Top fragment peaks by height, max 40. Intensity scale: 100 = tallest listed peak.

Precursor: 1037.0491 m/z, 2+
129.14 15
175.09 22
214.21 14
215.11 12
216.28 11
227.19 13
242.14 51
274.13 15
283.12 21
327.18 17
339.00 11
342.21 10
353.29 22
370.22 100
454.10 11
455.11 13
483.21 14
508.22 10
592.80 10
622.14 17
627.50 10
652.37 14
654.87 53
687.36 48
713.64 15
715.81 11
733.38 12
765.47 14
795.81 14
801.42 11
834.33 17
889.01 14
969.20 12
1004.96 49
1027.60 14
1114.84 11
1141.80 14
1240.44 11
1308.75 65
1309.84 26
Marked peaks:
mz,ion
175.09,y1+ +R
687.36,y6+
801.42,y7+ +N
1027.60,y9+ +LL
1308.75,y12+ +PPS
654.87,y12++
242.14,b2+ +LQ
370.22,b3+ +Q
483.21,b4+ +I
765.47,b7+ +PGQ
353.29,b3-NH3+
214.21,a2+
342.21,a3+
1309.84,y12+ isotope
Candidate peptides:
* LQQIPGQPPSLLNPPTGC[Carbamidomethyl]R - confident
Modifications: carbamidomethylation on C18; Formula: C90H149N27O27S; Calculated monoisotopic mass: 2072.0837 Da; Precursor mass error: -0.0 ppm; Share of listed intensity explained: 55%; Bonds covered: 8 of 18; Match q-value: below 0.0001; Protein's organism: Mycolicibacterium smegmatis; Neutral mass: 2072.084 Da; Order not fixed by the main ion series: L1-Q2, P5-Q7, P8-S10, P14-C18

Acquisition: The sample was prepared from Mycolicibacterium smegmatis. The sample: material: whole cells; medium: Middlebrook 7H9; time: mid-exponential phase (OD600 0.8); genotype: nagA deletion mutant. The protein sample was treated with trypsin for digestion. Instrument of acquisition: Orbitrap Fusion. Fragment masses are of low resolution, good to about 0.5 m/z.